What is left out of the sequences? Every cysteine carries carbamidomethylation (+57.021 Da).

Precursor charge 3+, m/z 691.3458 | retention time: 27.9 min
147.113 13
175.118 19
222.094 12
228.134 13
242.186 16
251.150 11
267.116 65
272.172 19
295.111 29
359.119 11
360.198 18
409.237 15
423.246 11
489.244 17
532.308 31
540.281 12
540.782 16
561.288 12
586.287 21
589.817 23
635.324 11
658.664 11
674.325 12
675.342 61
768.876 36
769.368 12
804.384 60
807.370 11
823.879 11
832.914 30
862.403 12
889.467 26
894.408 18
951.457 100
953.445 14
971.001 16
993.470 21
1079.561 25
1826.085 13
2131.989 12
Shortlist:
#1 MYLKNEDVKFESVENAR [very high]
Modifications: none
Molecular formula: C90H142N24O30S
Monoisotopic mass: 2071.0044 Da
Intensity explained: 71%
Bonds covered: 12 of 16
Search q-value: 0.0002
Protein match: Cupin domain protein (ANACAC_02820, B0MH58)
Residues: 1-17
Taxon: Anaerostipes caccae
Neutral mass: 2071.016 Da
Order not shown by the fragments: N5-D7, S12-V13, N15-A16
Fragment assignments: 175.12: y1, 360.20: y3, 489.24: y4, 675.34: y6, 804.38: y7, 951.46: y8, 1079.56: y9, 540.28: y9^2, 589.82: y10^2, 768.88: y13^2, 832.91: y14^2, 889.47: y15^2, 971.00: y16^2, 295.11: b2, 894.41: b7, 993.47: b8, 561.29: b9^2, 267.12: a2, 242.19: internal LK, 359.12: internal NED, 540.78: y9^2 iso1

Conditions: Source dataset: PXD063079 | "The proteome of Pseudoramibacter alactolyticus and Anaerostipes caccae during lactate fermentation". The study's record names Anaerostipes caccae and Pseudoramibacter alactolyticus. Digestion protease: trypsin. These are HCD spectra acquired on Q Exactive.